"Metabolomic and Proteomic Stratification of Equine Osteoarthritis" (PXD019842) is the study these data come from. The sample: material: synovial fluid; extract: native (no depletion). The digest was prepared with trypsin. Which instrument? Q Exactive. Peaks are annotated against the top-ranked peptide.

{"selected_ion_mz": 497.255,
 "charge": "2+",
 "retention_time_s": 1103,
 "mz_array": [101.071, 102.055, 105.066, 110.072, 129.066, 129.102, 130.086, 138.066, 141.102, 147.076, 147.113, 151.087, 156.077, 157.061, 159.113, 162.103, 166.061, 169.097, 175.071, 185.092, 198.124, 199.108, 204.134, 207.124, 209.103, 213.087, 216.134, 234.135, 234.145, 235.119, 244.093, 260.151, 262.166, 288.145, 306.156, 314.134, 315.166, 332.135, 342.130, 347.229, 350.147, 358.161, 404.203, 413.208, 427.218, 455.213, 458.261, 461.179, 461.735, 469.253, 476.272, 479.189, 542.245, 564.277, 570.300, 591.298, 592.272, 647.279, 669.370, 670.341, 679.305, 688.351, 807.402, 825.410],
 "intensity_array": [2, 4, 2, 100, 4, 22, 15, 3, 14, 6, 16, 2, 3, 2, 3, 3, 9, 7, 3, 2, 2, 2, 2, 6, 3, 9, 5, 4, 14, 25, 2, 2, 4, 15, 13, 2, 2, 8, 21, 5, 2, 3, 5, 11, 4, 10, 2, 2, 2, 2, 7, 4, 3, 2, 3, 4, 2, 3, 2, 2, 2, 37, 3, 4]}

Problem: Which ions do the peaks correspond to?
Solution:
m/z 147.113: y1
m/z 234.145: y2
m/z 347.229: y3
m/z 476.272: y4
m/z 591.298: y5
m/z 688.351: y6
m/z 825.410: y7
m/z 413.208: y7 2+
m/z 461.735: y8 2+
m/z 169.097: b2
m/z 306.156: b3
m/z 647.279: b6
m/z 129.102: y1-H2O
m/z 130.086: y1-NH3
m/z 216.134: y2-H2O
m/z 458.261: y4-H2O
m/z 670.341: y6-H2O
m/z 807.402: y7-H2O
m/z 404.203: y7-H2O 2+
m/z 151.087: b2-H2O
m/z 288.145: b3-H2O
m/z 141.102: a2
m/z 185.092: internal PD-CO
m/z 207.124: internal PH-CO
m/z 213.087: internal PD
m/z 235.119: internal PH
m/z 342.130: internal PDE
m/z 350.147: internal HPD
m/z 358.161: internal DEL
m/z 455.213: internal PDEL
m/z 479.189: internal HPDE
m/z 542.245: internal PDELS
m/z 102.055: imm(E)
m/z 110.072: imm(H)

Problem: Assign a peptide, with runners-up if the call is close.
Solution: APHPDELSK (near certain)

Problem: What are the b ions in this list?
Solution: b2, b3 and b6.